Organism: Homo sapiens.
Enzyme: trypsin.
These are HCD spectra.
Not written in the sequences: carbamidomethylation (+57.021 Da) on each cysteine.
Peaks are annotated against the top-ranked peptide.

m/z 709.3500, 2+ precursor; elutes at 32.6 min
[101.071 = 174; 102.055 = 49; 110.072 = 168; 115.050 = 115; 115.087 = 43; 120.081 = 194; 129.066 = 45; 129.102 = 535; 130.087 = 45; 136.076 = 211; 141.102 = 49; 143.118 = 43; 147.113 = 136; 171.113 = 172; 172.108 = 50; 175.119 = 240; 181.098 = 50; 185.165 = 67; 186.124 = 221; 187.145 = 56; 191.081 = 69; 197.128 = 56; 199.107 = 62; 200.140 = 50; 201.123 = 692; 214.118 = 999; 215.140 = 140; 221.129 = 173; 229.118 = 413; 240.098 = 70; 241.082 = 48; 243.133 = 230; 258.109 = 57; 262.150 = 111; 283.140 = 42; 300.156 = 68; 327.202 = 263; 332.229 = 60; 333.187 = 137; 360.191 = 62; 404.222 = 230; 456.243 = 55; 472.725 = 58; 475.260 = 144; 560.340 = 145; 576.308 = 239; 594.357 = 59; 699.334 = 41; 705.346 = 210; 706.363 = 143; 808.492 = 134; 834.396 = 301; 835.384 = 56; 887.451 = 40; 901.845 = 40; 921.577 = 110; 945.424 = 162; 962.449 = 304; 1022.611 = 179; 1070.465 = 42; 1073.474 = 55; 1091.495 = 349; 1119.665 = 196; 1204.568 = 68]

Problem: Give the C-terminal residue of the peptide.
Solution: Arginine (R)

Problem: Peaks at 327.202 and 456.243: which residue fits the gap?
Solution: The spacing comes out at 129.041. That corresponds to glutamate (E), residue mass 129.043.

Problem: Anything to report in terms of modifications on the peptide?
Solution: Yes: carbamylation on the N-terminus.

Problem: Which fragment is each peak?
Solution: 175.119 (y_1 +R); 262.150 (y_2 +S); 333.187 (y_3 +A); 404.222 (y_4 +A); 475.260 (y_5 +A); 576.308 (y_6 +T); 705.346 (y_7 +E); 834.396 (y_8 +E); 962.449 (y_9 +Q); 1091.495 (y_10 +E); 1204.568 (y_11 +L); 115.050 (b_1 +[Carbamyl]-A); 214.118 (b_2 +V); 327.202 (b_3 +L); 456.243 (b_4 +E); 945.424 (y_9-NH3); 472.725 (y_9-H2O++); 1073.474 (y_10-H2O); 186.124 (a_2); 215.140 (LE-CO internal); 240.098 (EQ-H2O internal); 243.133 (LE internal); 258.109 (EQ internal); 101.071 (Imm-Q); 102.055 (Imm-E)

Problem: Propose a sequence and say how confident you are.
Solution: [Carbamyl]-AVLEQEETAAASR
Estimated probability: 99%

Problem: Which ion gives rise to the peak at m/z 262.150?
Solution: The ion y_2 accounts for m/z 262.150: the last 2 residues (SR), charge 1+.

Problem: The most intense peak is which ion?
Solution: That's b_2 at m/z 214.118, in other words the first 2 residues (AV), charge 1+.